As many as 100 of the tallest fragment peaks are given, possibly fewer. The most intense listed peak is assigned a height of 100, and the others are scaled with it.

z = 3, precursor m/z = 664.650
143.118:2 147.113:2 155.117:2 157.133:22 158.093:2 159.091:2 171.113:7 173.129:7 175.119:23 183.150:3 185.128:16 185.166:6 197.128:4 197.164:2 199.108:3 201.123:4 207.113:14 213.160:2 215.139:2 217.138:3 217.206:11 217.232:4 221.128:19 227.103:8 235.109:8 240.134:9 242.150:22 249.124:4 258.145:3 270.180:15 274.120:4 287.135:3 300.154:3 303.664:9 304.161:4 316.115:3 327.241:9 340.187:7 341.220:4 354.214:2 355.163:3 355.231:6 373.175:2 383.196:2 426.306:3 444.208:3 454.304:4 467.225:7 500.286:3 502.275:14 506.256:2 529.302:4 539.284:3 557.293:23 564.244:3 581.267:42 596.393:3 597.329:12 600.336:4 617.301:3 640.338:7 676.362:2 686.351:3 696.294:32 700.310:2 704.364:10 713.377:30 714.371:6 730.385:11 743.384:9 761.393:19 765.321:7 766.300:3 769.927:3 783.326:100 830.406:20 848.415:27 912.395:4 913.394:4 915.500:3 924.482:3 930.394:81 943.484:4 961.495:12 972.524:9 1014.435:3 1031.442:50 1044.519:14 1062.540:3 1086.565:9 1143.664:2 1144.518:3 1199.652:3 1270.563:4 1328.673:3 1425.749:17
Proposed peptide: KEDALFGSLTFSDNYER - 0.99
Modified residues: none
Intensity explained: 63%
Cleavages seen: 14 of 16
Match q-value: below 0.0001
Order not shown by the fragments: K1-E2, G7-S8
Fragment assignments: {"157.133": "internal AL-CO", "158.093": "y1-NH3+", "173.129": "internal SL-CO", "175.119": "y1+", "185.128": "internal AL", "197.128": "internal LT-H2O", "201.123": "internal SL", "207.113": "internal FS-CO", "215.139": "internal LT", "221.128": "internal TF-CO", "235.109": "internal FS", "240.134": "b2-H2O+", "249.124": "internal TF", "258.145": "b2+", "287.135": "y2-NH3+", "300.154": "internal DAL", "304.161": "y2+", "316.115": "internal EDA", "355.163": "b3-H2O+", "373.175": "b3+", "444.208": "b4+", "467.225": "y3+", "539.284": "b5-H2O+", "557.293": "b5+", "564.244": "y4-NH3+", "581.267": "y4+", "676.362": "a6+", "686.351": "b6-H2O+", "696.294": "y5+", "704.364": "b6+", "765.321": "y6-H2O+", "766.300": "y6-NH3+", "783.326": "y6+", "830.406": "b8-H2O+", "848.415": "b8+", "930.394": "y7+", "943.484": "b9-H2O+", "961.495": "b9+", "1031.442": "y8+", "1062.540": "b10+", "1144.518": "y9+", "1270.563": "y11-H2O+"}

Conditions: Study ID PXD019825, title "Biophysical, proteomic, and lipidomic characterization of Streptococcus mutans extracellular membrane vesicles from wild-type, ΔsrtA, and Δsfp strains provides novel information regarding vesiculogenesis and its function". Sample organism: Streptococcus mutans serotype C. The digesting enzyme was trypsin. Measured on Q Exactive HF.